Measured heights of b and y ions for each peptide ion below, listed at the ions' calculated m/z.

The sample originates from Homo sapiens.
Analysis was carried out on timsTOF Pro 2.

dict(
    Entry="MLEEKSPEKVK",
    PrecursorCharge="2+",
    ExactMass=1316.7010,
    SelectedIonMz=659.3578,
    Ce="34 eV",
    ms2={245.132: (538, "b2"), 246.181: (651, "y2"), 374.174: (266, "b3"), 374.276: (158, "y3"), 503.217: (405, "b4"), 600.372: (576, "y5"), 631.312: (278, "b5"), 687.404: (721, "y6"), 718.344: (303, "b6"), 815.499: (999, "y7"), 944.439: (354, "b8"), 944.541: (322, "y8"), 1072.534: (392, "b9"), 1073.584: (594, "y9"), 1171.603: (209, "b10"), 1186.668: (329, "y10")}
)

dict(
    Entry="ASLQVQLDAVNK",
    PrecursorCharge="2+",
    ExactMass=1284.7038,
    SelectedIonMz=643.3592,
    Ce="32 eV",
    ms2={261.156: (149, "y2"), 272.160: (166, "b3"), 360.224: (166, "y3"), 400.219: (491, "b4"), 431.261: (237, "y4"), 499.287: (207, "b5"), 546.288: (349, "y5"), 627.346: (318, "b6"), 659.372: (999, "y6"), 740.430: (196, "b7"), 787.431: (403, "y7"), 855.457: (88, "b8"), 886.499: (765, "y8"), 926.494: (142, "b9"), 1014.558: (122, "y9"), 1025.563: (247, "b10"), 1127.642: (240, "y10"), 1139.605: (135, "b11")}
)

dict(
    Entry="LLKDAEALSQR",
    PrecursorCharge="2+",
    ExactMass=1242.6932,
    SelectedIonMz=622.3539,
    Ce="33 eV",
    ms2={227.175: (265, "b2"), 390.210: (243, "y3"), 470.297: (287, "b4"), 503.294: (252, "y4"), 541.334: (278, "b5"), 574.331: (552, "y5"), 670.377: (282, "b6"), 703.373: (382, "y6"), 741.414: (378, "b7"), 774.410: (999, "y7"), 854.498: (156, "b8"), 889.437: (712, "y8"), 1017.532: (613, "y9"), 1130.616: (122, "y10")}
)

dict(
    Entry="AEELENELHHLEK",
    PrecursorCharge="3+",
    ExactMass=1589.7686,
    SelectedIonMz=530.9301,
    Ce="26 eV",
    ms2={201.087: (265, "b2"), 332.182: (282, "y5++"), 389.239: (265, "y3"), 443.214: (336, "b4"), 453.246: (207, "y7++"), 510.267: (473, "y8++"), 526.298: (216, "y4"), 572.256: (120, "b5"), 574.788: (460, "y9++"), 631.330: (319, "y10++"), 658.318: (199, "b11++"), 663.357: (419, "y5"), 695.852: (999, "y11++"), 760.373: (240, "y12++"), 776.441: (203, "y6"), 1019.527: (236, "y8"), 1148.569: (104, "y9"), 1261.654: (191, "y10")}
)

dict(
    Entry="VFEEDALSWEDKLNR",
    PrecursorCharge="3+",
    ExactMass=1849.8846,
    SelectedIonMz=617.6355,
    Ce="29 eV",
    ms2={247.144: (470, "b2"), 289.162: (194, "y2"), 376.187: (351, "b3"), 402.246: (202, "y3"), 505.229: (295, "b4"), 524.265: (295, "y8++"), 530.341: (109, "y4"), 580.807: (167, "y9++"), 616.325: (258, "y10++"), 620.256: (146, "b5"), 645.368: (210, "y5"), 673.839: (284, "y11++"), 691.293: (207, "b6"), 738.360: (468, "y12++"), 774.410: (202, "y6"), 802.881: (999, "y13++"), 804.377: (407, "b7"), 876.415: (558, "y14++"), 960.490: (186, "y7"), 1047.522: (183, "y8"), 1160.606: (133, "y9"), 1346.670: (151, "y11")}
)

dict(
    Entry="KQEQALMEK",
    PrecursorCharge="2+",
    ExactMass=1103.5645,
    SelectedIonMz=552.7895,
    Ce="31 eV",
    ms2={276.155: (999, "y2"), 514.262: (364, "b4"), 520.280: (239, "y4"), 585.299: (375, "b5"), 698.383: (239, "b6"), 719.376: (541, "y6"), 848.418: (385, "y7"), 958.466: (656, "b8"), 976.477: (114, "y8")}
)

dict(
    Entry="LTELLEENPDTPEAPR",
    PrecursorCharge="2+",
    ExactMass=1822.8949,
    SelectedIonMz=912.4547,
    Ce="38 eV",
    ms2={215.139: (623, "b2"), 272.172: (917, "y2"), 343.209: (330, "y3"), 344.182: (724, "b3"), 457.266: (522, "b4"), 472.251: (92, "y4"), 569.304: (926, "y5"), 570.350: (999, "b5"), 670.352: (495, "y6"), 699.392: (513, "b6"), 828.435: (541, "b7"), 882.432: (980, "y8"), 942.478: (440, "b8"), 996.474: (504, "y9"), 1125.517: (92, "y10"), 1254.560: (92, "y11"), 1255.605: (641, "b11"), 1480.728: (504, "y13")}
)

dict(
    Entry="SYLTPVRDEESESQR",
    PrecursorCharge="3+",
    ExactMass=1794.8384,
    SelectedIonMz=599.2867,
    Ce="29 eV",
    ms2={251.103: (287, "b2"), 303.178: (236, "y2"), 364.187: (83, "b3"), 465.234: (177, "b4"), 568.252: (271, "y9++"), 606.284: (102, "y5"), 666.313: (354, "y11++"), 716.837: (999, "y12++"), 735.327: (193, "y6"), 773.379: (940, "y13++"), 811.371: (279, "b14++"), 817.457: (90, "b7"), 864.369: (232, "y7")}
)

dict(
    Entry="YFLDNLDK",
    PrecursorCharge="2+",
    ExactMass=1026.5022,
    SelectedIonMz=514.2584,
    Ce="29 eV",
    ms2={262.140: (187, "y2"), 311.139: (174, "b2"), 375.224: (270, "y3"), 489.267: (249, "y4"), 604.294: (298, "y5"), 653.293: (176, "b5"), 717.378: (999, "y6"), 766.377: (21, "b6"), 864.446: (840, "y7"), 881.404: (96, "b7")}
)